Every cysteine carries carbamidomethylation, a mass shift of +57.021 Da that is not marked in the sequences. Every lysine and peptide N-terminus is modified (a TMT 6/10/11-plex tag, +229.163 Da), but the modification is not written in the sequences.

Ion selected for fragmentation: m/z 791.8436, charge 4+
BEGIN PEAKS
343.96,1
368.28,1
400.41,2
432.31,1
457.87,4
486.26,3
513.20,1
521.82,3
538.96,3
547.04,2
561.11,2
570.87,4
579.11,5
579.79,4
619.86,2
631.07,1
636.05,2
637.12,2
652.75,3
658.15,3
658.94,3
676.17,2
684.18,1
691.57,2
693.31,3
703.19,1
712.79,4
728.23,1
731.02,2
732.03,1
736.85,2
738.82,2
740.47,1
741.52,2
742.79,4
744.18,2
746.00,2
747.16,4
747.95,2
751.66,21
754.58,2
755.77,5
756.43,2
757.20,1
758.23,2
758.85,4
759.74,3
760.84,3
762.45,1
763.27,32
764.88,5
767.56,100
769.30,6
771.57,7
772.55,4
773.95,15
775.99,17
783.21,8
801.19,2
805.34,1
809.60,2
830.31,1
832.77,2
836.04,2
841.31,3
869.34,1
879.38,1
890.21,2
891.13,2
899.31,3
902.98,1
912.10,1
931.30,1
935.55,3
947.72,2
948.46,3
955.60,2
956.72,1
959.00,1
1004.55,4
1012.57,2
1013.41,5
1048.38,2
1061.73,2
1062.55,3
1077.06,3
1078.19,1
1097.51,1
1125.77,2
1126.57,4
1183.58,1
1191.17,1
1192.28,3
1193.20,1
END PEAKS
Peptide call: GM(+15.99)HDNNGADLDDKDYGS(+79.97)EDEAVSR, probability 0.85; or GM(+15.99)HDNNGADLDDKDY(+79.97)GSEDEAVSR, probability 0.05
The peaks do not settle the modification site.
Modifications: oxidation on M2 and phosphorylation on S17 | Theoretical neutral mass: 3163.3443 Da | Explained intensity: 27% | Bonds covered: 1 of 23 | Protein's organism: Saccharomyces cerevisiae | Precursor neutral mass: 3163.345 Da
Peaks accounted for under the best match:
ion	m/z
precursor-98^4	767.56
y15^2	1004.55
y18-98^2	1077.06
y15-98^2	955.60

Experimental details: Origin (species): Saccharomyces cerevisiae. Reduction (TCEP), alkylation (iodoacetamide), chloroform-methanol cleanup, trypsin digestion, Sep-Pak desalting, TMT 2-plex labelling, basic-pH C18 fractionation into super-fractions, nano-LC C18 on Orbitrap Fusion/Lumos with CID MS2 ion trap and SPS-HCD MS3 (multinotch). Expect fragment mass errors of up to 0.5 m/z.